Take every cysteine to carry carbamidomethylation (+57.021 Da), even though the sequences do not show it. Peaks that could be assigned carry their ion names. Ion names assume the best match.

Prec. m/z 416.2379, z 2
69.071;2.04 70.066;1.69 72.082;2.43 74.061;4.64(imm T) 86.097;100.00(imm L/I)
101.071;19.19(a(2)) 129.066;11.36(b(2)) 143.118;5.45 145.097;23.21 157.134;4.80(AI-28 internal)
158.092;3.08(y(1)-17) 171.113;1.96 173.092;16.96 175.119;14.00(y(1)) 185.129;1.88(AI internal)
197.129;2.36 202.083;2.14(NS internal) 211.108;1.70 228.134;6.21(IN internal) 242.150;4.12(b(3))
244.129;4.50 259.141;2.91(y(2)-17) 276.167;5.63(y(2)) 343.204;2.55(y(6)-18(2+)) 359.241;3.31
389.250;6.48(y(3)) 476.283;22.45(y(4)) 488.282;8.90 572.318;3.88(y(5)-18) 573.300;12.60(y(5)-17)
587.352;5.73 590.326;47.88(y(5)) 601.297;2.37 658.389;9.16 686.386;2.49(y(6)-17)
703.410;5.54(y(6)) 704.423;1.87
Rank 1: GAINSLTR
Probability: 0.99
Modifications: none; Molecular formula: C34H62N12O12; Monoisotopic mass: 830.4610 Da; Precursor mass error: +0.3 ppm; Matched intensity: 75%; Cleavages seen: 6 of 7; Protein: Oxidoreductase, short-chain dehydrogenase/reductase (FRAAL4026, Q0RIK0); Taxon: Frankia alni

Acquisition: The biological material was derived from Frankia alni ACN14a. Digested with trypsin. Instrument = Q Exactive.